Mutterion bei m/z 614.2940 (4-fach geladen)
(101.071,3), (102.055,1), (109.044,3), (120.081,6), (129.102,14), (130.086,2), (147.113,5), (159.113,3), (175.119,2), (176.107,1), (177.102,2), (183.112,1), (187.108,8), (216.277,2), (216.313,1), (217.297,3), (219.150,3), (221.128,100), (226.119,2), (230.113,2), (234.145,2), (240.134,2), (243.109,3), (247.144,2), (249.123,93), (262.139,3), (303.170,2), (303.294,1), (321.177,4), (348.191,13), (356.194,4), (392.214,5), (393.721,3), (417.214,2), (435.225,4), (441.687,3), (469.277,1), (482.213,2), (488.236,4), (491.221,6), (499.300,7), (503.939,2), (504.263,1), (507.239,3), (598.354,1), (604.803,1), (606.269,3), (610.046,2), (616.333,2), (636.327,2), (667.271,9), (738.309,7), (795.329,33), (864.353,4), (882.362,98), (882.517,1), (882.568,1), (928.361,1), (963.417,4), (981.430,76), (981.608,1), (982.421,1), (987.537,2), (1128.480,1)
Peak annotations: y1 147.11, y2 262.14, y4 488.24, y5 616.33, y7²⁺ 393.72, y11²⁺ 636.33, y1-H2O 129.10, y1-NH3 130.09, a2 183.11, precursor-NH3⁴⁺ 610.05, imm. Q 101.07, imm. E 102.06
Best match: [-17.0265]-QVEKNDDDQKIEQDGIKPEDK (confidence 90%)
Elemental formula: C102H164N28O42
Mass error: -3.6 ppm
Matched intensity: 7%
Backbone bonds with an ion: 6 of 20
Observed mass: 2453.147 Da
Stretches of unproven order: Q1-K10, I11-D14, G15-I16, P18-E19

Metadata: The analysed material came from Homo sapiens. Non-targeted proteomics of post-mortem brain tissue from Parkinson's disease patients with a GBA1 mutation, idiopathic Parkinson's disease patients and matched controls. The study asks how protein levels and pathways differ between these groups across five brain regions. The sample: material: brain tissue; clinical group: idiopathic Parkinson's disease. Protein cleavage by trypsin. Setup: Q Exactive HF, HCD.